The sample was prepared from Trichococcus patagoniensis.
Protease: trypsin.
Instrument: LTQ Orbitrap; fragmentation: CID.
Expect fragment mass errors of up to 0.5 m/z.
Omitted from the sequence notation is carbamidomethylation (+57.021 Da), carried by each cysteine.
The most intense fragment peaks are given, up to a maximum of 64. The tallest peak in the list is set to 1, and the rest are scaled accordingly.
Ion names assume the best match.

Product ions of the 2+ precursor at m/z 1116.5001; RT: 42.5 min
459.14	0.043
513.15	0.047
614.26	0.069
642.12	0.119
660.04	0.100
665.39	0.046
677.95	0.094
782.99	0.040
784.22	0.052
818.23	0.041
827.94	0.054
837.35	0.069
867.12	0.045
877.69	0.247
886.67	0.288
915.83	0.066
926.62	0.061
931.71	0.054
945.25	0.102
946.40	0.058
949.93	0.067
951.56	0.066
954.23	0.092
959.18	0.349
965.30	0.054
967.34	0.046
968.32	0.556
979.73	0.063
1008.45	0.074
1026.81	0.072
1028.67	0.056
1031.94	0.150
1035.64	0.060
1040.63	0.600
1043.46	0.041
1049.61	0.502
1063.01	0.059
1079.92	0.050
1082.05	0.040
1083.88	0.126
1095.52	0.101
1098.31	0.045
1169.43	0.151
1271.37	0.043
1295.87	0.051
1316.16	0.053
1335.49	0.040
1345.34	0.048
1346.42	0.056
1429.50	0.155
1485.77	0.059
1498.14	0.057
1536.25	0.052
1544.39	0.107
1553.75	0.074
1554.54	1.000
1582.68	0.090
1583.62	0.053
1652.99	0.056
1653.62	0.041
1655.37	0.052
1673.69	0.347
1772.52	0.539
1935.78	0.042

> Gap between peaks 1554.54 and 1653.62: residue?
The observed gap, 99.08, agrees with the residue mass of valine (V), 99.07.

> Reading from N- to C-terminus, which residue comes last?
Aspartate, i.e. D.

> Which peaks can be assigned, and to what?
[(1554.54, "y13"), (1653.62, "y14"), (951.56, "y16^2+"), (979.73, "y17^2+"), (677.95, "b7"), (1169.43, "b12"), (1429.50, "b14"), (1544.39, "b15"), (1673.69, "b16"), (1772.52, "b17"), (886.67, "b17^2+"), (1935.78, "b18"), (968.32, "b18^2+"), (660.04, "b7-H2O"), (877.69, "y15^2+ or b17-H2O^2+")]

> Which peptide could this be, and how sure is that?
SDAGM[Oxidation]TVPSHGLFLDEVYYD, 99%